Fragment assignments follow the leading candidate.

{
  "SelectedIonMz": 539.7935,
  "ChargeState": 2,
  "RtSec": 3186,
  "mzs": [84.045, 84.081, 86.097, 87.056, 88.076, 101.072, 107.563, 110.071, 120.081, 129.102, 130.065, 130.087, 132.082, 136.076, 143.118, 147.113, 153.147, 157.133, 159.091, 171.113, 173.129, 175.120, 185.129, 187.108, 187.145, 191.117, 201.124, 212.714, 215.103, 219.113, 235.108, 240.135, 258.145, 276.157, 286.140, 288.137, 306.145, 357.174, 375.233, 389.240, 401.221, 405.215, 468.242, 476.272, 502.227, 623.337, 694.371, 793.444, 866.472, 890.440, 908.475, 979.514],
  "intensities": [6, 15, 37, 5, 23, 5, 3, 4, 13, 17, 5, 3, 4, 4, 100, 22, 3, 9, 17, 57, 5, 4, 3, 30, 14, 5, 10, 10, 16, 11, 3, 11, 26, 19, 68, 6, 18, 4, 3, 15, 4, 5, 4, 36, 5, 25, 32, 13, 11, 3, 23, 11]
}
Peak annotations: y1 at 147.113, y2 at 276.157, y3 at 389.240, y4 at 476.272, y5 at 623.337, y6 at 694.371, y7 at 793.444, y8 at 908.475, y9 at 979.514, b2 at 171.113, b3 at 286.140, y1-H2O at 129.102, y1-NH3 at 130.087, a2 at 143.118, a3 at 258.145, int(SL-CO) at 173.129, int(DV-CO) at 187.108, int(AF-CO) at 191.117, int(SL) at 201.124, int(DV) at 215.103, int(AF) at 219.113, int(FS) at 235.108, int(AFS-H2O) at 288.137, int(AFS) at 306.145, int(ADVA) at 357.174, int(VAFS) at 405.215, Imm-E-H2O at 84.045, Imm-K-NH3 at 84.081, Imm-L/I at 86.097, Imm-F at 120.081
First choice: VADVAFSLEK - 99%
Mods: none | Formula: C49H79N11O16 | Monoisotopic mass: 1077.5706 Da | Explained intensity: 81% | Bond coverage: 9 of 9 | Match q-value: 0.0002 | Protein: Parvulin-like PPIase (HYPDE_31413, N0B6W9) | Precursor neutral mass: 1077.572 Da

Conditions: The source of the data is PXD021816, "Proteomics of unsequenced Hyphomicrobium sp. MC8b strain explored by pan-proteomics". In terms of species, the sample is from Hyphomicrobium sp. MC8b. Experimental condition: strain: MC8b; material: cells; medium: mineral minimal medium; time: exponential phase; genome: PRJEB40967. Digestion protease: trypsin. The data come from Q Exactive HF.